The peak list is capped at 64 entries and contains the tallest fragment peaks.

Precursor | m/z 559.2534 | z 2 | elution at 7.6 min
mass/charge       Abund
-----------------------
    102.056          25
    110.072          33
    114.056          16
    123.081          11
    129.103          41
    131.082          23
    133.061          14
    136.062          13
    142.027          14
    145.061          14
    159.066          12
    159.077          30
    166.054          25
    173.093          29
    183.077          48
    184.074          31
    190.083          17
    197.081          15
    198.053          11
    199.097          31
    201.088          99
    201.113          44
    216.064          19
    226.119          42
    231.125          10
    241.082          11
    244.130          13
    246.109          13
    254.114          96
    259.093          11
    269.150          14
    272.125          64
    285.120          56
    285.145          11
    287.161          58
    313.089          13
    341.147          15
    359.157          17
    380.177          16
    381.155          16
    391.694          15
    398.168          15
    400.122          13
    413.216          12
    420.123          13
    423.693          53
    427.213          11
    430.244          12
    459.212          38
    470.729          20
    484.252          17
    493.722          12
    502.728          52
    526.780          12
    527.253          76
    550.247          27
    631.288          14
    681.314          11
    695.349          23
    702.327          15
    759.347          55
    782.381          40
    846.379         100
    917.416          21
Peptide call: (+42.01)-ASASGAM(+15.99)AKHE
Match confidence: 99%
Modifications: acetylation on the N-terminus and oxidation on M7; Molecular formula: C44H72N14O18S; Monoisotopic mass: 1116.4870 Da; Mass error: +4.7 ppm; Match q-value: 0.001; Protein's organism: Mus musculus; Neutral mass: 1116.492 Da; Residues whose order the peaks leave open: H10-E11
Annotated peaks: y2 (285.12), y3 (413.22), y4 (484.25), y5 (631.29), y6 (702.33), y7 (759.35), y7^2+ (380.18), y8 (846.38), y8^2+ (423.69), y9 (917.42), y9^2+ (459.21), y10^2+ (502.73), b1 (114.06), b2 (201.09), b3 (272.13), b4 (359.16), y7-64 (695.35), y8-64 (782.38), y8-64^2+ (391.69), y9-64^2+ (427.21), y10-64^2+ (470.73), y10-18^2+ (493.72), b2-18 (183.08), b3-18 (254.11), b4-18 (341.15), b5-18 (398.17), a2 (173.09), a3 (244.13), prec-64^2+ (527.25), prec-18^2+ (550.25), int(SA-28) (131.08), int(SG) (145.06), int(SA) (159.08), int(SAS) (246.11), immonium E (102.06), immonium H (110.07)

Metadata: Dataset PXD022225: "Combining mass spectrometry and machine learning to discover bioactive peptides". The sample originates from Mus musculus. Conditions of this sample: material: brain; strain: C57BL/KS; genotype: Lepr db/+; health: lean control; time: age 15 weeks. Digestion: none; peptides measured without protease treatment. Precursor fragmentation: HCD.